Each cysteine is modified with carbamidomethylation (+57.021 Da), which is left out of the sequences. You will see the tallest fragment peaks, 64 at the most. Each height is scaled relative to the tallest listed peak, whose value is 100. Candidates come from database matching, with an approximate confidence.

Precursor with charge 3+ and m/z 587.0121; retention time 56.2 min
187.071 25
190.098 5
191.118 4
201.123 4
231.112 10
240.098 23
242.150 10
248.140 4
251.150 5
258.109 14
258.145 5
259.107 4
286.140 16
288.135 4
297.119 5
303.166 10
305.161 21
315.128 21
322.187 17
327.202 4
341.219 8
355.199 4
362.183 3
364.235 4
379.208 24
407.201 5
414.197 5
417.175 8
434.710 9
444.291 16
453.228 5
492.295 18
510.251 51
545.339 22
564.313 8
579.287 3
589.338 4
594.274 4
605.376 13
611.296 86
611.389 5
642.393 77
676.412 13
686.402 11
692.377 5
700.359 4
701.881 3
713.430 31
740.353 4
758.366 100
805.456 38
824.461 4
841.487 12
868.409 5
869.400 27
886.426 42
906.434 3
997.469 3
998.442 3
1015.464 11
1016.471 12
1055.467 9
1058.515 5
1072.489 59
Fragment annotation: y4 = 444.291, y5 +T = 545.339, y6 +P = 642.393, y7 +A = 713.430, y8 +Q = 841.487, b2 +LQ = 242.150, b3 +H = 379.208, b4 +L = 492.295, b5 +I = 605.376, b6 +A = 676.412, b7 +E = 805.456, y8-NH3 = 824.461, b3-NH3 = 362.183, int. TGV = 258.145, int. PTGV = 355.199, int. HLI = 364.235
Best hit: LQHLIAELQAPTGVLR
P(correct): 99%
Mods: none
Precursor error: -0.4 ppm
Explained intensity: 30%
Bond coverage: 11 of 15
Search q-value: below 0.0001
Taxon: Leishmania mexicana
Residues whose order the peaks leave open: L1-Q2, G13-R16
Probable co-eluting peptide: VGEQFTGMFR/2 at m/z 586.28, with b3 = 286.140, y2 = 322.187, b4 = 414.197, y3 = 453.228, y4 = 510.251, y5 = 611.296, y6 = 758.366, y7 = 886.426, y8 = 1015.464, y9 = 1072.489

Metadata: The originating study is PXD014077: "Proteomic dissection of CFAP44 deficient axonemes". Origin (species): Leishmania mexicana MHOM/GT/2001/U1103. The study asks how loss of the axonemal protein CFAP44 changes the protein composition of the Leishmania mexicana flagellar axoneme. Flagellar skeletons were purified from CFAP44 knockout promastigotes and the parental Cas9 T7 line and compared by label-free quantitative proteomics. Protease used: trypsin. Instrument and fragmentation method: Q Exactive, HCD.